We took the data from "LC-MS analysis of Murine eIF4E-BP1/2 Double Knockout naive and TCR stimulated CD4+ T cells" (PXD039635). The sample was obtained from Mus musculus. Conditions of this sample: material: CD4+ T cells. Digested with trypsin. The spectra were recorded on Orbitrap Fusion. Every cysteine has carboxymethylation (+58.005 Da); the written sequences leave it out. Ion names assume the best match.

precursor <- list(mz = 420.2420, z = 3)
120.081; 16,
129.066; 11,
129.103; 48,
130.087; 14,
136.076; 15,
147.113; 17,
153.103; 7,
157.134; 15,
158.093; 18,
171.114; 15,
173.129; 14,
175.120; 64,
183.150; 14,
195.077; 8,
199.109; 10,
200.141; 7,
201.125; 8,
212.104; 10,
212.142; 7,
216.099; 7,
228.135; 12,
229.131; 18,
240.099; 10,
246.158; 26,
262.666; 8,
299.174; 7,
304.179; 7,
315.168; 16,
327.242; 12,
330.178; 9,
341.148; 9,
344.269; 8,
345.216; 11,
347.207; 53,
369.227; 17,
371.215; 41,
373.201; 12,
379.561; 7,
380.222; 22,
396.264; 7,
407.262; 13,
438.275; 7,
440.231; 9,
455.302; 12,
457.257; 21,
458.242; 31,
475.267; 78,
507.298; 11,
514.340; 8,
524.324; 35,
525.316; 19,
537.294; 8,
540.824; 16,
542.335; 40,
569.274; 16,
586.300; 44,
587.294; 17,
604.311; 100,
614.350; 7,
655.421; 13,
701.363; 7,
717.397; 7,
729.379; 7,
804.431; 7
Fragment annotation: 604.311 -> y5, 475.267 -> y4, 175.120 -> y1, 347.207 -> y3, 586.300 -> y5-H2O, 542.335 -> b5, 524.324 -> b5-H2O, 458.242 -> y4-NH3, 246.158 -> y2, 457.257 -> y4-H2O, 229.131 -> y2-NH3, 158.093 -> y1-NH3, 315.168 -> int VQS, 173.129 -> int SL-CO, 655.421 -> b6, 228.135 -> int VQ, 327.242 -> b3, 455.302 -> b4, 330.178 -> y3-NH3, 514.340 -> a5, 262.666 -> b5-H2O^2, 201.125 -> int SL, 804.431 -> y7, 200.141 -> int VQ-CO, 216.099 -> int QS, 438.275 -> b4-NH3, 717.397 -> y6
Potential peptides:
1. KVVQSLEQTAR (99%)
Theoretical neutral mass: 1257.7041 Da | Intensity explained: 58% | Bond coverage: 8 of 10 | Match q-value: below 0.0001 | Organism: Mus musculus | Precursor neutral mass: 1257.704 Da